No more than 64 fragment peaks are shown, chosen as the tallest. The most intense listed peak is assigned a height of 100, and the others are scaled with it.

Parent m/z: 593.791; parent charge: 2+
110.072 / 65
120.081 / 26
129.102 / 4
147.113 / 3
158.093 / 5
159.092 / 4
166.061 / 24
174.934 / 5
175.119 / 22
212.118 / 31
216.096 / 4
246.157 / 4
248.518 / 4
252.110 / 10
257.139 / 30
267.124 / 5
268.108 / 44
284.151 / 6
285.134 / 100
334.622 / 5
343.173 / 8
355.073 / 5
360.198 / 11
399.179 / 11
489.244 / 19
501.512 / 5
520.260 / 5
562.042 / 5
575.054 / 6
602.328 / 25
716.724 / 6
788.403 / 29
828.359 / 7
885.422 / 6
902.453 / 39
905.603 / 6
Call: FHNWLENAR, very strong
Modifications: none
Elemental formula: C54H75N17O14
Calculated mass: 1185.5679 Da
Intensity explained: 72%
Bonds covered: 8 of 8
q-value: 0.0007
Residues the ladder does not order: none
Matched peaks: 285.134 -> b2; 110.072 -> immonium H; 902.453 -> y7; 257.139 -> a2; 788.403 -> y6; 120.081 -> immonium F; 602.328 -> y5; 175.119 -> y1; 489.244 -> y4; 360.198 -> y3; 399.179 -> b3; 252.110 -> int. HN; 343.173 -> y3-NH3; 885.422 -> y7-NH3; 267.124 -> b2-H2O; 520.260 -> y8++; 158.093 -> y1-NH3; 246.157 -> y2; 159.092 -> immonium W

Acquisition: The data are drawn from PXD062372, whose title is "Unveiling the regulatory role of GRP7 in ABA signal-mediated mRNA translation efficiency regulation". In terms of species, the sample is from Arabidopsis thaliana. Enzyme: trypsin. For these spectra the fragmentation method was HCD.